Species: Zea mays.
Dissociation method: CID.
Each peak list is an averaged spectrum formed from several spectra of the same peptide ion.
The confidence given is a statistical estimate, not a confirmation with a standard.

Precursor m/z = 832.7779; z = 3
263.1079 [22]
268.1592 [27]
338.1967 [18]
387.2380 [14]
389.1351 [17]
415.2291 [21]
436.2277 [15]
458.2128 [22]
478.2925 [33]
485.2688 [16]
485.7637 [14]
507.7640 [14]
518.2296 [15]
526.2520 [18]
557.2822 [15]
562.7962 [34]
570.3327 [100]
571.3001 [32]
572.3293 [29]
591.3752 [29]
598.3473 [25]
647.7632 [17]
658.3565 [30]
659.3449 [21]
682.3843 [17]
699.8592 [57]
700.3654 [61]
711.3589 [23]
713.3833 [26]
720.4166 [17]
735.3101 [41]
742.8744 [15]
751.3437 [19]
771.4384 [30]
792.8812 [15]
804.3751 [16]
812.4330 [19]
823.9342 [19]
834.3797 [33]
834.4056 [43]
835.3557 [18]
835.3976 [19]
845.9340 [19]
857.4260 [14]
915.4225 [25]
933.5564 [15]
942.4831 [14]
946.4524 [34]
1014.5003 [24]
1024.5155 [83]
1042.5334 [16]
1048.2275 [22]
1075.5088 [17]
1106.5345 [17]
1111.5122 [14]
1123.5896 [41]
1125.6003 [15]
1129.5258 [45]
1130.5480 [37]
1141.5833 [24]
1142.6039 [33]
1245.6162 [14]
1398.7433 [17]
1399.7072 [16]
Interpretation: TAIQALDVETVILDDELSPGQLR (0.90)
Elemental formula: C108H182N28O39
Theoretical neutral mass: 2495.3119 Da
Stretches of unproven order: T1-A5, E9-T10, D15-S18, P19-R23
Peak labels: y5+ 570.3327, y9+ 1014.5003, y9++ 507.7640, y10+ 1129.5258, b5+ 485.2688, b6+ 598.3473, b7+ 713.3833, b8+ 812.4330, b10+ 1042.5334, b11+ 1141.5833, y10-H2O+ 1111.5122, y15-NH3++ 834.4056, b3-H2O+ 268.1592, b10-H2O+ 1024.5155, b11-H2O+ 1123.5896, y10+ 13C 1130.5480, b11+ 13C 1142.6039